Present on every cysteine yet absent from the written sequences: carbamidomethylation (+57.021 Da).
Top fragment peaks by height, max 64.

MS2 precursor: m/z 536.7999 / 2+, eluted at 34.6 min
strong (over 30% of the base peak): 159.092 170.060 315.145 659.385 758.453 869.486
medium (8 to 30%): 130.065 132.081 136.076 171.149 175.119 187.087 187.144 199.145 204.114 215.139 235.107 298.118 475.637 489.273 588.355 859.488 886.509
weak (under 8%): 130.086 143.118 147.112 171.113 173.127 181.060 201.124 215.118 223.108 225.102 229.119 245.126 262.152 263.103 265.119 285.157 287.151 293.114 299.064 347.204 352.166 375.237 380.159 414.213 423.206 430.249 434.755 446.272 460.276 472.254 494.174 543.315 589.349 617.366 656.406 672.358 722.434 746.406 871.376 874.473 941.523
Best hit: WQVAVNLSR
ID confidence: high, 99%
Formula: C48H77N15O13
Mass error: +2.5 ppm
Explained intensity: 56%
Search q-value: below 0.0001
Protein's organism: Mus musculus
Measured neutral mass: 1071.585 Da
Residues the ladder does not order: none
Fragment ions: y1 at 175.119, y2 at 262.152, y3 at 375.237, y4 at 489.273, y5 at 588.355, y6 at 659.385, y7 at 758.453, y8 at 886.509, b2 at 315.145, b3 at 414.213, y2-NH3 at 245.126, y4-NH3 at 472.254, y8-NH3 at 869.486, y8-H2O++ at 434.755, b2-NH3 at 298.118, a2 at 287.151, internal VA-CO at 143.118, internal VA at 171.113, internal LS-CO at 173.127, internal LS at 201.124, internal AVN at 285.157, W immonium at 159.092

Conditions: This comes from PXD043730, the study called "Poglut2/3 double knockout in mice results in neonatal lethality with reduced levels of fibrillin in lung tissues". Organism: Mus musculus. Cleavage enzyme: trypsin. Acquisition details: instrument Q Exactive, fragmentation HCD.